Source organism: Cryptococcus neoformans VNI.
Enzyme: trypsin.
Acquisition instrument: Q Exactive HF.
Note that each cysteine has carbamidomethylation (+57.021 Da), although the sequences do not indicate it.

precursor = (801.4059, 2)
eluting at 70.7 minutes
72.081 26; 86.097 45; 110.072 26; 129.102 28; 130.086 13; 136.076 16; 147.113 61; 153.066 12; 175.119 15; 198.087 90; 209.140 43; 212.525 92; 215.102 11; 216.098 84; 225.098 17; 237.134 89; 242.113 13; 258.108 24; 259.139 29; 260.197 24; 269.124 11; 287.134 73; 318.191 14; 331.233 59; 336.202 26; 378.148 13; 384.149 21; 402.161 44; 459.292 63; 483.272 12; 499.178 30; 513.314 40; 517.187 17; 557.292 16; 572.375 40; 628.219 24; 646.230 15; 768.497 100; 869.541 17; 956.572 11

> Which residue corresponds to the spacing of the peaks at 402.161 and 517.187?
Between the peaks lies a gap of 115.026, matching aspartate (D), for which the residue mass is 115.027.

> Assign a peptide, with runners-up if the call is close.
GSAADDESTPVIQALK
Confidence: 0.99

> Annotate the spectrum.
72.081 [Imm-V]; 86.097 [Imm-L/I]; 129.102 [y1-H2O+]; 130.086 [y1-NH3+]; 147.113 [y1+]; 198.087 [b3-H2O+]; 216.098 [b3+]; 258.108 [int AAD]; 259.139 [a4+]; 260.197 [y2+]; 269.124 [b4-H2O+]; 287.134 [b4+]; 331.233 [y3+]; 384.149 [b5-H2O+]; 402.161 [b5+]; 459.292 [y4+]; 499.178 [b6-H2O+]; 517.187 [b6+]; 572.375 [y5+]; 628.219 [b7-H2O+]; 646.230 [b7+]; 768.497 [y7+]; 869.541 [y8+]; 956.572 [y9+]

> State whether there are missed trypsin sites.
Count: 0.